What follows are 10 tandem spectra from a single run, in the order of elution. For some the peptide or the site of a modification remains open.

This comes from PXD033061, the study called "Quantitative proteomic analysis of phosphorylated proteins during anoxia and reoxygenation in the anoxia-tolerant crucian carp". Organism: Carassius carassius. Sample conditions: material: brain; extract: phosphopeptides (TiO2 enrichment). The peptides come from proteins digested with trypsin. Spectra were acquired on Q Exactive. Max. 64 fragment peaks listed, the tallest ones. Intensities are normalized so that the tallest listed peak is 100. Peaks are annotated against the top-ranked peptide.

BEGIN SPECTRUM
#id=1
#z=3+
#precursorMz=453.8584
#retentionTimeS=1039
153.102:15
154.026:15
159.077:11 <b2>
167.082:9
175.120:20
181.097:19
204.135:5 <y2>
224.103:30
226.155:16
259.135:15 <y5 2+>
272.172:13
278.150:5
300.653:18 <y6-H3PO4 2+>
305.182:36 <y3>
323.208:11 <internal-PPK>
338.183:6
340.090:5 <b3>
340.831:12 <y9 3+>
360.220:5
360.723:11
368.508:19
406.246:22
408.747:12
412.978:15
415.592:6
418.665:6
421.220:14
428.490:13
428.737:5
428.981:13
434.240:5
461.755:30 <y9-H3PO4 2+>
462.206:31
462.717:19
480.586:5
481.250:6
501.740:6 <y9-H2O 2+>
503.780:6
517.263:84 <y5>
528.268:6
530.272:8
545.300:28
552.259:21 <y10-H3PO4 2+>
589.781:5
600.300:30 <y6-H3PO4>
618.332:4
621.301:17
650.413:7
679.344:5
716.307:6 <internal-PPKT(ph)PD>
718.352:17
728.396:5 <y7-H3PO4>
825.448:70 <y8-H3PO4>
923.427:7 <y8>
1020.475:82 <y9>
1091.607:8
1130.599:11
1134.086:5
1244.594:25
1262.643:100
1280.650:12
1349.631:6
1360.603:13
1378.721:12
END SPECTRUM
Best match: GTT(ph)PPKT(ph)PDTGK
Estimated confidence: 0.98
Other candidates: n/a
Observed mass: 1358.553 Da
Stretches of unproven order: G1-T2, P5-T7, P8-D9, G11-K12

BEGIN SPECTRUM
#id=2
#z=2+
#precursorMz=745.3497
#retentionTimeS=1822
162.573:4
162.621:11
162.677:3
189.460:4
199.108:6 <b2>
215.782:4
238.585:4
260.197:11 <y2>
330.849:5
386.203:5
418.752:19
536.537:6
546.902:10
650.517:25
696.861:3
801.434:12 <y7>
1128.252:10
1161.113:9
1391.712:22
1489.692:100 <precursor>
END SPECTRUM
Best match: TPVSHS(ph)PETVDIK
Estimated confidence: 0.65
Other candidates: TPVS(ph)HSPETVDIK, 0.20
Observed mass: 1488.685 Da

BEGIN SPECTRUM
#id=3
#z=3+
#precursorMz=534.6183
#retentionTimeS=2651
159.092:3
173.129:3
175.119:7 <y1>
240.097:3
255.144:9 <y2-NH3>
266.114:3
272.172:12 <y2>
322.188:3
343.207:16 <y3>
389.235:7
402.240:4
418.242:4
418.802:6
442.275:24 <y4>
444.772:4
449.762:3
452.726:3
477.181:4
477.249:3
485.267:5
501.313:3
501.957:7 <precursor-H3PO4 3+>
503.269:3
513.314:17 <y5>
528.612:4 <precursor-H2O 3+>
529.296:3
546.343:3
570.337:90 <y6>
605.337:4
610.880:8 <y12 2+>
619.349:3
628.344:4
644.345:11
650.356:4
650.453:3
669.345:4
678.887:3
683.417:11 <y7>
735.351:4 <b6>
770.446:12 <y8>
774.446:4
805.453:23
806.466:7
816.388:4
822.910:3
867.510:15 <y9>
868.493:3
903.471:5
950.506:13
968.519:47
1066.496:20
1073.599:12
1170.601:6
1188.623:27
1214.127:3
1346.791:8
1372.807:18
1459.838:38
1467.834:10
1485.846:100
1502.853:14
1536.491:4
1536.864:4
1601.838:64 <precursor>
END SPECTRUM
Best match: (ac)-ATS(ph)PKKPSLGAVAPR
Estimated confidence: 0.85
Other candidates: (ac)-AT(ph)SPKKPSLGAVAPR, 0.15
Observed mass: 1600.833 Da
Stretches of unproven order: A1-S3, P4-K6

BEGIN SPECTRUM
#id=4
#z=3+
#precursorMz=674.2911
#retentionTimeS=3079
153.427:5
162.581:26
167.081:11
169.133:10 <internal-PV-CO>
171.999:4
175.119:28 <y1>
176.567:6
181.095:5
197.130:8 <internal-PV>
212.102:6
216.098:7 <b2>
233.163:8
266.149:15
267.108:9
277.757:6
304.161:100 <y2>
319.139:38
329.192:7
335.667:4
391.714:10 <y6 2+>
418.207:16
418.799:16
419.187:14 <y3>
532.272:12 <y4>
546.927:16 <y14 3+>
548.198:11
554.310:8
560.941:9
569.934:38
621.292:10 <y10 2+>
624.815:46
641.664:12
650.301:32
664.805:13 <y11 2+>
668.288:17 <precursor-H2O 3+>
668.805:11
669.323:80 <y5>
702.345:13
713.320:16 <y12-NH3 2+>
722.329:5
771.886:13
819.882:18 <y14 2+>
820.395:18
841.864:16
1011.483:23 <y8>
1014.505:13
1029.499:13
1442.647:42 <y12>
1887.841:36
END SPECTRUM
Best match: QSS(ph)PVNSTENDIHIDER
Estimated confidence: 0.95
Other candidates: n/a
Observed mass: 2019.851 Da
Stretches of unproven order: Q1-S2, P4-V5, T8-E9, N10-D11

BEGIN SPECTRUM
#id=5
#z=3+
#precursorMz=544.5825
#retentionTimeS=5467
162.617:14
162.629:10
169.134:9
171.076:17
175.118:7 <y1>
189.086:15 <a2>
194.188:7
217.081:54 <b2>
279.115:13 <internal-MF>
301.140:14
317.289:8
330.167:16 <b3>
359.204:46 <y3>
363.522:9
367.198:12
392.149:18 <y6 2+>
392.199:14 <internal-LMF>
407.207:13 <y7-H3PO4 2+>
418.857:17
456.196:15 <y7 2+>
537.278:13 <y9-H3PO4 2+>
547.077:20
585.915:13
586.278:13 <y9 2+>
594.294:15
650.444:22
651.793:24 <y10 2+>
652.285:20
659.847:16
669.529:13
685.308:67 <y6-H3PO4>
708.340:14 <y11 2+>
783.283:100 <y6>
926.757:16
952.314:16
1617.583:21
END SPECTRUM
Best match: TDLMFLKPC(cam)S(ph)PSR
Estimated confidence: 0.99
Other candidates: n/a
Observed mass: 1630.726 Da
Stretches of unproven order: T1-D2, F5-L6, P8-S10, P11-S12

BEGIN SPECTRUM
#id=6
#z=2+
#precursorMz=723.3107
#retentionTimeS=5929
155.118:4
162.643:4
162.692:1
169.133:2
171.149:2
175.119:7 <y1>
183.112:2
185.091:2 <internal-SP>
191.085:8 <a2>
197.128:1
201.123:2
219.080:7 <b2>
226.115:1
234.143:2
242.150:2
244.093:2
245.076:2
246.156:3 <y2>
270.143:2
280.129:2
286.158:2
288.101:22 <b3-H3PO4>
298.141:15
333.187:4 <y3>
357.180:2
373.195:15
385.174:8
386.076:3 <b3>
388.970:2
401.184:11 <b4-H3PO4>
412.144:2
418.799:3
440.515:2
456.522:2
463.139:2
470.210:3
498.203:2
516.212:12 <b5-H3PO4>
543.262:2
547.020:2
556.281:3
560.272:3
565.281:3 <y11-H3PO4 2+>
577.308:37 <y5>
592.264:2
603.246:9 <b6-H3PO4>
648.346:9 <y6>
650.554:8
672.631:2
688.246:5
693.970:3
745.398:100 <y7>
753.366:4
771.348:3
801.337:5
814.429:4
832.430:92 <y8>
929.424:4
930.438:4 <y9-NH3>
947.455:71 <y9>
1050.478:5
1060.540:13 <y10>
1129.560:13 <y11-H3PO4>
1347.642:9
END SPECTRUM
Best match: SMS(ph)LDSPAPFSAR
Estimated confidence: 0.99
Other candidates: n/a
Observed mass: 1444.607 Da
Stretches of unproven order: S1-M2, P9-F10

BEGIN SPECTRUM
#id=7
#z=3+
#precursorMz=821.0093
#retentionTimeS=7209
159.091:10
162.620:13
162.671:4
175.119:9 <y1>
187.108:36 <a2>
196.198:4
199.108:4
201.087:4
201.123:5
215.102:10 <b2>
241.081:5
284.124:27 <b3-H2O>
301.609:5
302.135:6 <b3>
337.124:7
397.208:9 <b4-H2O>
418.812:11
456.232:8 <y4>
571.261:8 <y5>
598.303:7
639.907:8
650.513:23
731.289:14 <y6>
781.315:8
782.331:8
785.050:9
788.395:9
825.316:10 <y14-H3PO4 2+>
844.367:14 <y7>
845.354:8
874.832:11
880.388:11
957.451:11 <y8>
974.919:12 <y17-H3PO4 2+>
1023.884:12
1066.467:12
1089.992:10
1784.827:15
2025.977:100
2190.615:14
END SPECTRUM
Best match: DVSLSLVSSC(cam)S(ph)C(cam)ELLC(cam)DGSHR
Estimated confidence: 0.40
Other candidates: DVSLSLVSS(ph)C(cam)SC(cam)ELLC(cam)DGSHR, 0.30; DVSLSLVS(ph)SC(cam)SC(cam)ELLC(cam)DGSHR, 0.30
Observed mass: 2460.006 Da

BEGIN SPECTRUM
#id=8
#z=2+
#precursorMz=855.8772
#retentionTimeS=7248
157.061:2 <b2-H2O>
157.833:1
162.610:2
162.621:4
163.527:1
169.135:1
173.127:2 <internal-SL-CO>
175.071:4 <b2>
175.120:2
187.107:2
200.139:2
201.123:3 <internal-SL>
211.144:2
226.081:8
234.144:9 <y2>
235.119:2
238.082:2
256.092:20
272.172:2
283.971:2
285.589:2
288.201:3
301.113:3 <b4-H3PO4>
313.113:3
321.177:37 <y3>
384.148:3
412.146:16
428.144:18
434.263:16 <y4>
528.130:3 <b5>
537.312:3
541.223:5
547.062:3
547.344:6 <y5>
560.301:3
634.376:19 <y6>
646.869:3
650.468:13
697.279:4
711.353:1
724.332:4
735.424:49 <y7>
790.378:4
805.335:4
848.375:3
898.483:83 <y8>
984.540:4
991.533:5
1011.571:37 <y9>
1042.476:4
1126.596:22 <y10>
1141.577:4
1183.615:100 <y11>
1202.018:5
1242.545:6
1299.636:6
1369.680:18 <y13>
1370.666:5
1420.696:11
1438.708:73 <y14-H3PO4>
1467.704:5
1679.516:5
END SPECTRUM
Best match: SSS(ph)GEGDLYTSLLSSK
Estimated confidence: 0.85
Other candidates: S(ph)SSGEGDLYTSLLSSK, 0.10; SS(ph)SGEGDLYTSLLSSK, 0.05
Observed mass: 1709.740 Da
Stretches of unproven order: G4-E5, S15-K16

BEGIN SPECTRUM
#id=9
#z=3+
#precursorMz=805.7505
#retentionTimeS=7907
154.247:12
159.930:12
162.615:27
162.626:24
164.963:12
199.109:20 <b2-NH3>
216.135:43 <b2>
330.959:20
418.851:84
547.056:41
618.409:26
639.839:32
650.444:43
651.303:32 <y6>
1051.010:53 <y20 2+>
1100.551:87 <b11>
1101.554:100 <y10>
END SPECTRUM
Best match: SKVGSADEVVQTIISHITDSSNK
Estimated confidence: 0.60
Other candidates: n/a
Observed mass: 2414.230 Da

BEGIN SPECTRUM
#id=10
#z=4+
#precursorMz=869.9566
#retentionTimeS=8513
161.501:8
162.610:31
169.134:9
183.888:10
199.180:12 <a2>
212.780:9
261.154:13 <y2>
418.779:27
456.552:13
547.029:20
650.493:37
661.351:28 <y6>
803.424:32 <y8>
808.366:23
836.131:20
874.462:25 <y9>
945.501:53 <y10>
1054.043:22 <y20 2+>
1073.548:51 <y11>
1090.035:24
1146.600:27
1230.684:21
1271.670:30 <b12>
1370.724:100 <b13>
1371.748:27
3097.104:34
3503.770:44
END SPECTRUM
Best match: ILSDVTHSTIFGVPVSKS(ph)TQLLQAAAAEASLNK
Estimated confidence: 0.35
Other candidates: ILSDVTHSTIFGVPVS(ph)KSTQLLQAAAAEASLNK, 0.35; ILSDVTHSTIFGVPVSKST(ph)QLLQAAAAEASLNK, 0.20
Observed mass: 3475.797 Da